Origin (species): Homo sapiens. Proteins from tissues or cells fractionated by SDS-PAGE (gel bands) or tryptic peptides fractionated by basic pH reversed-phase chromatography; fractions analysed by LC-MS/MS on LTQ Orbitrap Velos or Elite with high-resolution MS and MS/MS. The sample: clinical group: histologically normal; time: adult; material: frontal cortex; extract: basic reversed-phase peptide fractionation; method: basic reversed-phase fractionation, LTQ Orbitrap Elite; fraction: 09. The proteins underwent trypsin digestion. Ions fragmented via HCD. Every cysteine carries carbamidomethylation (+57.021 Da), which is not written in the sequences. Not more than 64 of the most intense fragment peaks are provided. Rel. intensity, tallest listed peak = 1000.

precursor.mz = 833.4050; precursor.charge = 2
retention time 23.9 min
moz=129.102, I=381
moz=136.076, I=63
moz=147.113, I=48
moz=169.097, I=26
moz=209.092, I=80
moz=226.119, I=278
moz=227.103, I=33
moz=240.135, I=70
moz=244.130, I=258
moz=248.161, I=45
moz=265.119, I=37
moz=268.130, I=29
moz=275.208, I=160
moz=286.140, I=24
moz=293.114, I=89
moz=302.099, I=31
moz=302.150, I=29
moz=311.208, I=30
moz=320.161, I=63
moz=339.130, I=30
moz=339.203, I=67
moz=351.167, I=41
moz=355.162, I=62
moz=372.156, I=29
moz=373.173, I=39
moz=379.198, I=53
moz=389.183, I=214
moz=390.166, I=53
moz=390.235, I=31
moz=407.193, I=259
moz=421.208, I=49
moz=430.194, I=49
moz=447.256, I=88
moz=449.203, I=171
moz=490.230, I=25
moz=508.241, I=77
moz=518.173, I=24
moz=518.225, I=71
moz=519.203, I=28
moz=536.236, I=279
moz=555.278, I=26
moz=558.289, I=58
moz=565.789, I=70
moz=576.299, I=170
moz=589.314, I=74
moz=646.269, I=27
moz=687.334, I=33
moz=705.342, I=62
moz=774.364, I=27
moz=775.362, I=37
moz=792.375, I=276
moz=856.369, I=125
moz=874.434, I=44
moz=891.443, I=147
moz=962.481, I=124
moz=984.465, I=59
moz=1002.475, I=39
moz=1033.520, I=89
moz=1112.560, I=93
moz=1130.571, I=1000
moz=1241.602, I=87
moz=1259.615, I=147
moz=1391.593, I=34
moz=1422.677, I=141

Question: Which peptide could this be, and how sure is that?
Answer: DKYEPAAVSEQ[Deamidated]GDKK
Reliability: 0.99

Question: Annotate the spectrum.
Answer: {"129.102": "y1-H2O+", "136.076": "imm. Y", "147.113": "y1+", "169.097": "internal PA", "226.119": "b2-H2O+", "227.103": "b2-NH3+", "240.135": "internal PAA", "244.130": "b2+", "265.119": "internal YE-CO", "275.208": "y2+", "293.114": "internal YE", "302.099": "internal Q[Deamidated]GD", "339.203": "internal PAAV", "379.198": "a3+", "389.183": "b3-H2O+", "390.166": "b3-NH3+", "390.235": "y3+", "407.193": "b3+", "421.208": "internal KYE", "430.194": "internal Q[Deamidated]GDK", "447.256": "y4+", "508.241": "a4+", "518.225": "b4-H2O+", "536.236": "b4+", "555.278": "internal PAAVSE", "558.289": "y5-H2O+", "565.789": "y11++", "576.299": "y5+", "687.334": "y6-H2O+", "705.342": "y6+", "774.364": "y7-H2O+", "775.362": "b7+", "792.375": "y7+", "874.434": "b8+", "891.443": "y8+", "962.481": "y9+", "1033.520": "y10+", "1112.560": "y11-H2O+", "1130.571": "y11+", "1241.602": "y12-H2O+", "1259.615": "y12+", "1391.593": "b13+", "1422.677": "y13+"}

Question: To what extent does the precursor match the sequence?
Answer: m/z calculated: 833.4019. Resulting error: +3.7 ppm.